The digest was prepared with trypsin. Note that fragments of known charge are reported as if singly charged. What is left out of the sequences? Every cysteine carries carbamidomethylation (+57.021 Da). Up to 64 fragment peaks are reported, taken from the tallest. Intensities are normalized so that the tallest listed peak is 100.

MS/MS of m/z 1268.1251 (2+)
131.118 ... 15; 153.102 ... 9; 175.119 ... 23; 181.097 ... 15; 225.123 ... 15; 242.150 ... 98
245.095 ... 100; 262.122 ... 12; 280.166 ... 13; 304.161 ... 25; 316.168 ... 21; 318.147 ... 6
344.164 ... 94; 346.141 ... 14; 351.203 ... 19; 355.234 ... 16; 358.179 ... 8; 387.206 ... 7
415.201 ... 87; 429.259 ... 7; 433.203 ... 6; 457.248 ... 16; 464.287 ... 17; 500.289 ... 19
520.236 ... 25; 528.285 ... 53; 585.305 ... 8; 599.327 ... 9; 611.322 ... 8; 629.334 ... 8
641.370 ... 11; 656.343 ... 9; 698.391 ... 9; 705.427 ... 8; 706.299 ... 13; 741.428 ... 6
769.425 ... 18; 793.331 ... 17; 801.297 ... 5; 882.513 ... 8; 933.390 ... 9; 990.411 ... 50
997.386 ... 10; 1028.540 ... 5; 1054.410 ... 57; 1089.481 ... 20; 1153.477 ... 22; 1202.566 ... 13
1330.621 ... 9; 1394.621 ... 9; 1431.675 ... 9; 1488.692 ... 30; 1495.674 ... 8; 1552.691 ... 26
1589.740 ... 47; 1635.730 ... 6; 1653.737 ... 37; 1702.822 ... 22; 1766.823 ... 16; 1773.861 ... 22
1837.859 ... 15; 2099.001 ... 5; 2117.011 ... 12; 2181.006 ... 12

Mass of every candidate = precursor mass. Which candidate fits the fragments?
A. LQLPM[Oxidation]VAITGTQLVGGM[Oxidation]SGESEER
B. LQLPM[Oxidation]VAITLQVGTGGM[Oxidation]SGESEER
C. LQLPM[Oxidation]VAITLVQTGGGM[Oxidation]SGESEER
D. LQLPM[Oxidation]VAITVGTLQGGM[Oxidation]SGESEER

Option A, LQLPM[Oxidation]VAITGTQLVGGM[Oxidation]SGESEER. Matched b and y ions stand at 22 for A, 19 for B, 19 for C and 19 for D.

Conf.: near certain, 99%
Peak labels: 175.119 [y1], 225.123 [b2-NH3], 242.150 [b2], 245.095 [int PM[Oxidation]], 304.161 [y2], 318.147 [int M[Oxidation]VA], 344.164 [int PM[Oxidation]V], 355.234 [b3], 358.179 [int LPM[Oxidation]], 415.201 [int PM[Oxidation]VA], 433.203 [y3], 457.248 [int LPM[Oxidation]V], 520.236 [y4], 528.285 [int PM[Oxidation]VAI], 599.327 [b5], 629.334 [int PM[Oxidation]VAIT], 698.391 [b6], 705.427 [b7-CH4SO], 706.299 [y6], 741.428 [a7], 769.425 [b7], 793.331 [y7], 882.513 [b8], 933.390 [y9-CH4SO], 990.411 [y10-CH4SO], 997.386 [y9], 1054.410 [y10], 1089.481 [y11-CH4SO], 1153.477 [y11], 1202.566 [y12-CH4SO], 1330.621 [y13-CH4SO], 1394.621 [y13], 1431.675 [y14-CH4SO], 1488.692 [y15-CH4SO], 1495.674 [y14], 1552.691 [y15], 1589.740 [y16-CH4SO], 1635.730 [y16-H2O], 1653.737 [y16], 1702.822 [y17-CH4SO], 1766.823 [y17], 1773.861 [y18-CH4SO], 1837.859 [y18], 2117.011 [y21-CH4SO], 2181.006 [y21]